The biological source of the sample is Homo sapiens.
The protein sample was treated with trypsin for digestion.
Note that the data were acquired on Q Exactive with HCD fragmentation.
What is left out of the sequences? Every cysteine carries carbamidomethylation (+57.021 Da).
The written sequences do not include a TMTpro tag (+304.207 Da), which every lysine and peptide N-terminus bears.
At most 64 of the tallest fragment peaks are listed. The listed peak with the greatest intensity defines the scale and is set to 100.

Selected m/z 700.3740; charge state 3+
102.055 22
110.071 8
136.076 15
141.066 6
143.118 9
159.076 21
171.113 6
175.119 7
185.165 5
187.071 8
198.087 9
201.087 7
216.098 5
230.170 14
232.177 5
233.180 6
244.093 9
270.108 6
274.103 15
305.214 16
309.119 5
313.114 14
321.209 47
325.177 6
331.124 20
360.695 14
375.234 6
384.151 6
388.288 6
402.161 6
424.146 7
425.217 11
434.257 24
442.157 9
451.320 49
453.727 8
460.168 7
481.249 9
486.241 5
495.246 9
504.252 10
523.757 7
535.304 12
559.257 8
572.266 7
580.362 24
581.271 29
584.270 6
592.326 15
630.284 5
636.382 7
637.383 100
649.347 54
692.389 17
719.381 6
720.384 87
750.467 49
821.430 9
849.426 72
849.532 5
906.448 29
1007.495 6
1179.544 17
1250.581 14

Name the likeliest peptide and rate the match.
  ETGGAEGTGDAVLGEK (prob. 0.99)

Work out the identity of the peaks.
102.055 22 imm. E
110.071 8 none
136.076 15 none
141.066 6 int. TG-H2O
143.118 9 int. AV-CO
159.076 21 int. TG
171.113 6 int. AV
175.119 7 none
185.165 5 none
187.071 8 int. EG
198.087 9 int. TGG-H2O
201.087 7 int. AE
216.098 5 int. TGG
230.170 14 none
232.177 5 none
233.180 6 none
244.093 9 int. GDA
270.108 6 none
274.103 15 int. TGD
305.214 16 whole tag
309.119 5 none
313.114 14 none
321.209 47 none
325.177 6 none
331.124 20 int. GTGD
360.695 14 none
375.234 6 none
384.151 6 none
388.288 6 none
402.161 6 none
424.146 7 none
425.217 11 none
434.257 24 b1+
442.157 9 none
451.320 49 y1+
453.727 8 none
460.168 7 none
481.249 9 none
486.241 5 none
495.246 9 none
504.252 10 none
523.757 7 none
535.304 12 b2+
559.257 8 none
572.266 7 none
580.362 24 y2+
581.271 29 none
584.270 6 none
592.326 15 b3+
630.284 5 none
636.382 7 none
637.383 100 y3+
649.347 54 b4+
692.389 17 a5+
719.381 6 none
720.384 87 b5+
750.467 49 y4+
821.430 9 a6+
849.426 72 b6+
849.532 5 y5+
906.448 29 b7+
1007.495 6 b8+
1179.544 17 b10+
1250.581 14 b11+

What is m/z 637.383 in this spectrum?
The signal at m/z 637.383 is annotated y3+: the last 3 residues (GEK), charge 1+.

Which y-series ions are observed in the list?
y1, y2, y3, y4 and y5.